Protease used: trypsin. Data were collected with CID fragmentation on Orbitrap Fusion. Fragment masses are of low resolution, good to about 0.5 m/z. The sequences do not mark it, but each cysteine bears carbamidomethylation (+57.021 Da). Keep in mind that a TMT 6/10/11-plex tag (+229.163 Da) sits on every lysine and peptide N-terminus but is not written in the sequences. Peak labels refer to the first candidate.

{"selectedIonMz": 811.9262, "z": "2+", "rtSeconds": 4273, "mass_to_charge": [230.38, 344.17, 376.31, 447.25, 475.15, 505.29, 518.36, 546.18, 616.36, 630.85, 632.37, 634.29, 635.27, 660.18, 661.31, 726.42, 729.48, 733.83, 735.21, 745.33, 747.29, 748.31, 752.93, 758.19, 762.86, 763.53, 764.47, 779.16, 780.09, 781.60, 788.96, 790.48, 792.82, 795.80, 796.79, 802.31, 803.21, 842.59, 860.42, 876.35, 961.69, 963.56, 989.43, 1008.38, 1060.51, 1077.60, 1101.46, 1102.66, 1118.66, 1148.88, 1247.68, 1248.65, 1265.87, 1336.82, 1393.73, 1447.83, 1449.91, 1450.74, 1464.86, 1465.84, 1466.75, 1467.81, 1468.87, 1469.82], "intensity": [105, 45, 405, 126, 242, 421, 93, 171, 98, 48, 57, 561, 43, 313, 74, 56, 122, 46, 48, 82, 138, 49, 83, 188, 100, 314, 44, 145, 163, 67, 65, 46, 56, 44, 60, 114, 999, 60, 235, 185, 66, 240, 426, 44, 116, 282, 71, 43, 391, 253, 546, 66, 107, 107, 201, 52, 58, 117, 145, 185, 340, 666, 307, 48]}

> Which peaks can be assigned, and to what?
| m/z | ion |
|---|---|
| 376.31 | y1 +K |
| 505.29 | y2 +E |
| 634.29 | y3 +E |
| 763.53 | y4 +E |
| 876.35 | y5 +I |
| 963.56 | y6 +S |
| 1077.60 | y7 +N |
| 1336.82 | y10 +GMA |
| 344.17 | b2 +GG |
| 475.15 | b3 +M |
| 546.18 | b4 +A |
| 660.18 | b5 +N |
| 747.29 | b6 +S |
| 860.42 | b7 +I |
| 989.43 | b8 +E |
| 1118.66 | b9 +E |
| 1247.68 | b10 +E |
| 616.36 | y3-H2O |
| 745.33 | y4-H2O |
| 1060.51 | y7-NH3 |
| 729.48 | b6-H2O |
| 842.59 | b7-H2O |
| 1101.46 | b9-NH3 |
| 447.25 | a3 |
| 518.36 | a4 |
| 632.37 | a5 |
| 803.21 | precursor-H2O^2+ |
| 635.27 | y3 isotope |
| 661.31 | b5 isotope |
| 748.31 | b6 isotope |
| 764.47 | y4 isotope |
| 1102.66 | b9-NH3 isotope |
| 1248.65 | b10 isotope |

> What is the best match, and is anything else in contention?
  GGMANSIEEEK - 99%

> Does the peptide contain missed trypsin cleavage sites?
None present.